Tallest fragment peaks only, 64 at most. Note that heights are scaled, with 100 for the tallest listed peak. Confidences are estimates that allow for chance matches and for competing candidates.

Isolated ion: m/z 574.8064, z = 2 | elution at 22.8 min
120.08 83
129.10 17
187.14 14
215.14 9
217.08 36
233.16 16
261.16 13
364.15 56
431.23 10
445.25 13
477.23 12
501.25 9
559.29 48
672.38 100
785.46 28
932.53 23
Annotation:
  445.25 y4+
  559.29 y5+
  672.38 y6+
  785.46 y7+
  932.53 y8+
  217.08 b2+
  364.15 b3+
  477.23 b4+
  233.16 FI-CO internal
  261.16 FI internal
  120.08 F immonium
Best match: TDFILNAQAR
Est. probability: 0.99
Other candidates: none in contention
Mods: none
Molecular formula: C50H81N15O16
Bonds covered: 5 of 9
Precursor neutral mass: 1147.598 Da

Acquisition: Sample details: material: biological traces on historical clothing; extract: SDS-PAGE single band, trypsin digest. The digestion used trypsin. Mass spectrometer used: Orbitrap Astral.